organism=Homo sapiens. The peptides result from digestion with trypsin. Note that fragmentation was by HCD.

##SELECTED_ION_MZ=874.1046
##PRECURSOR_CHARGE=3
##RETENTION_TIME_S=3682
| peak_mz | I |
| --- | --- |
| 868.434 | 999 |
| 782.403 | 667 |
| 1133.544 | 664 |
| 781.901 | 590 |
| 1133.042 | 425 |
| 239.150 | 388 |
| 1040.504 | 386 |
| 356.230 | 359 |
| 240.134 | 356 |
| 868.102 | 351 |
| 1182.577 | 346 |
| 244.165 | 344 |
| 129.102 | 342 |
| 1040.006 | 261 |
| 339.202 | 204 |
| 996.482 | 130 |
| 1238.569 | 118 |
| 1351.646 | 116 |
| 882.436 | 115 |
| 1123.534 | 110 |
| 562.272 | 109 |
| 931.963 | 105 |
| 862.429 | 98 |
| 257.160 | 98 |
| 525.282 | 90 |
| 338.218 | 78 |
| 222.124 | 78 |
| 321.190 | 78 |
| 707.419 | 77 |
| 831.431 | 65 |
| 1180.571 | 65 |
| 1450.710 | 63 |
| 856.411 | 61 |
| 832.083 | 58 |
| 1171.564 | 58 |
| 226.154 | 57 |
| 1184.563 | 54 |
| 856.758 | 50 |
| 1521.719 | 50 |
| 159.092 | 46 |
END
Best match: QKVWSEVNQAVLDYENRESTPK (99%)
Modifications: none
Mass error: -0.4 ppm
Explained intensity: 78%
Protein's organism: Homo sapiens
Order taken from the database: Q1-K2, N8-A10, Y14-E15, N16-T20, P21-K22
Annotated peaks: 129.10 y1-H2O, 159.09 imm W, 226.15 y2-H2O, 239.15 b2-H2O, 240.13 b2-NH3, 244.17 y2, 257.16 b2, 338.22 b3-H2O, 339.20 b3-NH3, 356.23 b3, 525.28 b4-NH3, 562.27 y9^2, 831.43 y7, 868.10 precursor-H2O^3, 868.43 precursor-NH3^3, 882.44 y15^2, 931.96 y16^2, 996.48 y17^2, 1040.01 y18^2, 1040.50 y18^2 13C, 1123.53 y9, 1133.04 y19^2, 1133.54 y19^2 13C, 1180.57 b20-NH3^2, 1182.58 y20^2, 1238.57 y10, 1351.65 y11, 1450.71 y12